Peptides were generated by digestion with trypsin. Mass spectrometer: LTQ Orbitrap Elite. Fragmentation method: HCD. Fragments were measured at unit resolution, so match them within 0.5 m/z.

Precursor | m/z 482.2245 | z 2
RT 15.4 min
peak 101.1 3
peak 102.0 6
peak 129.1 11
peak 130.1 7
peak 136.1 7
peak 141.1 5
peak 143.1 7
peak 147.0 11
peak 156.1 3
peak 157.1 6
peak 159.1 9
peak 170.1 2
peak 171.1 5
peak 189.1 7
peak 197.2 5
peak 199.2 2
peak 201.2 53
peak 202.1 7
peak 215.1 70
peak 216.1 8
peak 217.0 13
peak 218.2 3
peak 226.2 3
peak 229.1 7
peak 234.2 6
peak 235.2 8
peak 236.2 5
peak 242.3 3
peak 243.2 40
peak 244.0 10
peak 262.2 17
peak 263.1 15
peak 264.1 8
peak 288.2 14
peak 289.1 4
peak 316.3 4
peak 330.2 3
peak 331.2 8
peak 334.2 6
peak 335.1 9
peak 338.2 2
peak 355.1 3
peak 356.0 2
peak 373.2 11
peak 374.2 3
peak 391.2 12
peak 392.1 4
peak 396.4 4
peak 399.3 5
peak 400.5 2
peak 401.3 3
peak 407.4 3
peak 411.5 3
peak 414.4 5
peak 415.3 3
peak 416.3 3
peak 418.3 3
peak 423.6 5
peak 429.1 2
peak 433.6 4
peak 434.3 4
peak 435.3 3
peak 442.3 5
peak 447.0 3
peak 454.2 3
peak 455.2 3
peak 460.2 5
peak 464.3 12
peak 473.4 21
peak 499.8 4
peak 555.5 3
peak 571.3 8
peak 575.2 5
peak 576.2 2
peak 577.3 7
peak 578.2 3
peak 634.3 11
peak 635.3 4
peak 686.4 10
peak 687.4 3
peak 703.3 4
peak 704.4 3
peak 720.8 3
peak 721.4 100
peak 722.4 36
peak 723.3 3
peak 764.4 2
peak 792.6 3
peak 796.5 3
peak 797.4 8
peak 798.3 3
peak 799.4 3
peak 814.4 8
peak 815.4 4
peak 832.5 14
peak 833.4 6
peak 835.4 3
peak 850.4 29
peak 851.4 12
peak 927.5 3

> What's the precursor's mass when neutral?
It comes to 962.434 Da, via (m/z − 1.00728) × 2.

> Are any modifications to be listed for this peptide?
None.

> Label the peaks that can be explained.
y1 +K = 147.0; y2 +D = 262.2; y3 +E = 391.2; y4 +W = 577.3; y5 +G = 634.3; y6 +S = 721.4; y7 +E = 850.4; b2 +LE = 243.2; b3 +S = 330.2; y1-H2O = 129.1; y3-H2O = 373.2; y6-H2O = 703.3; a2 = 215.1; parent-H2O++ = 473.4; Imm-W = 159.1; y3 iso1 = 392.1; y4 iso1 = 578.2; y5 iso1 = 635.3; y6 iso1 = 722.4; y7 iso1 = 851.4

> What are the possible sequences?
LESGWEDK (prob. 0.99)

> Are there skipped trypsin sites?
No, none.

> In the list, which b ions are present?
b2 and b3.